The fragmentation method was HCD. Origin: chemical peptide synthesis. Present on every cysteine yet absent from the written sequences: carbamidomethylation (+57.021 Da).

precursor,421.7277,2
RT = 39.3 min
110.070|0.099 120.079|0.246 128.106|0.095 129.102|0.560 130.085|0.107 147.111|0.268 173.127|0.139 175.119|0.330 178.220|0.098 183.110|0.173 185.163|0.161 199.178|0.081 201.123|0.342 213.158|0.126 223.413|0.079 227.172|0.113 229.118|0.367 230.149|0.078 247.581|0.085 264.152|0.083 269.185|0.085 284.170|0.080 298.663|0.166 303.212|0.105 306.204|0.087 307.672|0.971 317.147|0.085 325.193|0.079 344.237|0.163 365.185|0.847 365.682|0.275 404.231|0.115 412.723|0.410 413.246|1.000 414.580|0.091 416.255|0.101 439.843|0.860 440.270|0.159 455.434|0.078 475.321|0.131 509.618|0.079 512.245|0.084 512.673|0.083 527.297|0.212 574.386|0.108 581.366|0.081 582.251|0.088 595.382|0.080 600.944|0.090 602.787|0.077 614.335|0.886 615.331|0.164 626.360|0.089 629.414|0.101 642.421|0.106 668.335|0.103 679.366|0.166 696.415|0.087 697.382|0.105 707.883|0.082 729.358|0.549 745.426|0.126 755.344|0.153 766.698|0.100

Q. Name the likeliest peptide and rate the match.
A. LDSSHKR
Reliability: confident
Other contenders: none in contention

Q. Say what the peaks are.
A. 307.672 [y5(2+)]; 614.335 [y5]; 365.185 [y6(2+)]; 729.358 [y6]; 412.723 [precursor-H2O(2+)]; 229.118 [b2]; 201.123 [a2]; 175.119 [y1]; 527.297 [y4]; 298.663 [y5-H2O(2+)]; 440.270 [y3]; 303.212 [y2]; 668.335 [b6]; 110.070 [imm. H]; 264.152 [y4(2+)]

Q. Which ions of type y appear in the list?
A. y1, y2, y3, y4, y5 and y6.

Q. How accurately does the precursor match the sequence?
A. A theoretical m/z of 421.7276 puts the error at +0.3 ppm.

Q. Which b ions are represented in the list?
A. b2 and b6.

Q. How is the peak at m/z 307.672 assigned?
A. m/z 307.672, ion y5(2+), the last 5 residues (SSHKR), charge 2+.